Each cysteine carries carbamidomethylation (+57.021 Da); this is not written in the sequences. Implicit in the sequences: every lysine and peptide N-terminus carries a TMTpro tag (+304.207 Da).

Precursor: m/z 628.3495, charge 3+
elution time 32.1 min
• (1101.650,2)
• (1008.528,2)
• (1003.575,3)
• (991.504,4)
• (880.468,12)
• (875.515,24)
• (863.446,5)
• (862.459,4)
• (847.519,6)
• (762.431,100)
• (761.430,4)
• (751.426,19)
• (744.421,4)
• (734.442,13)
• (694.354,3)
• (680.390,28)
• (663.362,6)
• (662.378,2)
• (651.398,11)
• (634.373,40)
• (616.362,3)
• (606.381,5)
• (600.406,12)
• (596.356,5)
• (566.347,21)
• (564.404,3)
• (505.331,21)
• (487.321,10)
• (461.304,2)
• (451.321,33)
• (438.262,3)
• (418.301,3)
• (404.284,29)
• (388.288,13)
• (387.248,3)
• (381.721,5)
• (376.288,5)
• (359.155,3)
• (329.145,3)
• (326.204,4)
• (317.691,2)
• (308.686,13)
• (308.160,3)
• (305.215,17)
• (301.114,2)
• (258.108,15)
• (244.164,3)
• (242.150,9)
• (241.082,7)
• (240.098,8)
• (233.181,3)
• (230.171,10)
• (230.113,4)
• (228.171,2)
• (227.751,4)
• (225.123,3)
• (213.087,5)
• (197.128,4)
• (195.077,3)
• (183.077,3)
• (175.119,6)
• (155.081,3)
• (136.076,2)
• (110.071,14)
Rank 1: VTEQIQEANDK
Match confidence: 0.99
Other candidates: none close
Modified residues: only the fixed ones
Mass error: -1.4 ppm
Matched intensity: 74%
Bond coverage: 10 of 10
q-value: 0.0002
Observed mass: 1882.027 Da
Order taken from the database: none
Peaks accounted for: 230.113 int EQ-CO; 240.098 int EQ-H2O; 242.150 int QI; 258.108 int EQ; 301.114 int AND; 305.215 tag ion; 329.145 int QEA; 359.155 int TEQ; 376.288 a1+; 404.284 b1+; 451.321 y1+; 487.321 b2-H2O+; 505.331 b2+; 566.347 y2+; 606.381 a3+; 616.362 b3-H2O+; 634.373 b3+; 662.378 y3-H2O+; 663.362 y3-NH3+; 680.390 y3+; 734.442 a4+; 744.421 b4-H2O+; 751.426 y4+; 762.431 b4+; 847.519 a5+; 862.459 y5-H2O+; 863.446 y5-NH3+; 875.515 b5+; 880.468 y5+; 991.504 y6-NH3+; 1003.575 b6+; 1008.528 y6+

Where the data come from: In terms of species, the sample is from Homo sapiens. Sample details: material: cells. The digestion used trypsin. Fragment ions were generated by HCD.